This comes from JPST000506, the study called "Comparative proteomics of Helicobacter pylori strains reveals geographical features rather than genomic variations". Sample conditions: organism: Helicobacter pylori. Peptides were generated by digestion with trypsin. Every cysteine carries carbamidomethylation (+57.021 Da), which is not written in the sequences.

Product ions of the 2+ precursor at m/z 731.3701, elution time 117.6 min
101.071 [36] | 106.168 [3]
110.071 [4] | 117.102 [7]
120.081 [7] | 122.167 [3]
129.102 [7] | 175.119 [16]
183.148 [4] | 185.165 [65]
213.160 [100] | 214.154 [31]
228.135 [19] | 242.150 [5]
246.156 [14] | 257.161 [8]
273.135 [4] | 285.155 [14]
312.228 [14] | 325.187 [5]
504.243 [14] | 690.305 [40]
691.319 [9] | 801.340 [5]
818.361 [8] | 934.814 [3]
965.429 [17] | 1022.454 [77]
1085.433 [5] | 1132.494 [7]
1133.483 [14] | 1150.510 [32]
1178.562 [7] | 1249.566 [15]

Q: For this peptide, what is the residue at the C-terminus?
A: That is arginine (R).

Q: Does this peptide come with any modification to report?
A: Modifications to report: none.

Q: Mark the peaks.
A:
y1 +R: 175.119
y2 +A: 246.156
y4 +EE: 504.243
y6 +GE: 690.305
y7 +Q: 818.361
y8 +F: 965.429
y9 +G: 1022.454
y10 +Q: 1150.510
b2 +VL: 213.160
b3 +V: 312.228
y7-NH3: 801.340
y10-H2O: 1132.494
y10-NH3: 1133.483
a2: 185.165
int VQ: 228.135
int VQG: 285.155
imm Q: 101.071
imm F: 120.081

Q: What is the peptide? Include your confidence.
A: VLVQGFQGEEEAR
ID confidence: firm
Lower-ranked matches: none in contention

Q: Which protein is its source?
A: Probable endolytic peptidoglycan transglycosylase RlpA (rlpA, A0ABD7CE96, Helicobacter pylori), residues 288 to 300.

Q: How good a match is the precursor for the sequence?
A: Taking 731.3703 as the calculated m/z, the error equals -0.2 ppm.